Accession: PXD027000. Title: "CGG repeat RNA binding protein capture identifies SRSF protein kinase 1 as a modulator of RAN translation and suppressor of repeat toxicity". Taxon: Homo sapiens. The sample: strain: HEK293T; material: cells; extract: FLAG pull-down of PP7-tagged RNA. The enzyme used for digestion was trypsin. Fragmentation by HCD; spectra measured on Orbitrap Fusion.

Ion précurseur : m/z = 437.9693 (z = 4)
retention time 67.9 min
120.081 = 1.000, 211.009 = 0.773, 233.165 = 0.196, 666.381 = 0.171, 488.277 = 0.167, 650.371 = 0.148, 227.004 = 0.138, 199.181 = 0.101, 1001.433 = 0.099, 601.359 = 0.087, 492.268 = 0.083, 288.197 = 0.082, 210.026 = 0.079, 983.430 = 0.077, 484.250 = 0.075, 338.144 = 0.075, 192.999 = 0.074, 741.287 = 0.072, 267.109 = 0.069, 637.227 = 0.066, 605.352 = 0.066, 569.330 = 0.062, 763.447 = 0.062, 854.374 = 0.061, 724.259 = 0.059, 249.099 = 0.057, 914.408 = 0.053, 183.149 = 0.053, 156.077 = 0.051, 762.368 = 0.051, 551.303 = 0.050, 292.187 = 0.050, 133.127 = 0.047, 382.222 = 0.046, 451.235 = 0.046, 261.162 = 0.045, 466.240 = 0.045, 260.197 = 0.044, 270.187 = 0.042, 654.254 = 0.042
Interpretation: FLQEHGSDSFLAEHK(+4.03) - 85%; other - 15%
Formula: C78H109[2H]4N21O25
Explained intensity: 42%
Bonds covered: 6 of 14
Observed mass: 1747.848 Da
Residues the ladder does not order: F1-L2, Q3-D8, A12-E13, H14-K15
Matched peaks:
120.081 = 1.000 imm. F, 211.009 = 0.773 none, 233.165 = 0.196 a2, 666.381 = 0.171 none, 488.277 = 0.167 y4, 650.371 = 0.148 none, 227.004 = 0.138 none, 199.181 = 0.101 none, 1001.433 = 0.099 b9, 601.359 = 0.087 y5, 492.268 = 0.083 none, 288.197 = 0.082 y2, 210.026 = 0.079 none, 983.430 = 0.077 b9-H2O, 484.250 = 0.075 none, 338.144 = 0.075 int(AEH), 192.999 = 0.074 none, 741.287 = 0.072 none, 267.109 = 0.069 none, 637.227 = 0.066 none, 605.352 = 0.066 none, 569.330 = 0.062 none, 763.447 = 0.062 none, 854.374 = 0.061 none, 724.259 = 0.059 none, 249.099 = 0.057 none, 914.408 = 0.053 b8, 183.149 = 0.053 none, 156.077 = 0.051 none, 762.368 = 0.051 none, 551.303 = 0.050 none, 292.187 = 0.050 none, 133.127 = 0.047 y1-H2O, 382.222 = 0.046 none, 451.235 = 0.046 none, 261.162 = 0.045 b2, 466.240 = 0.045 none, 260.197 = 0.044 none, 270.187 = 0.042 y2-H2O, 654.254 = 0.042 none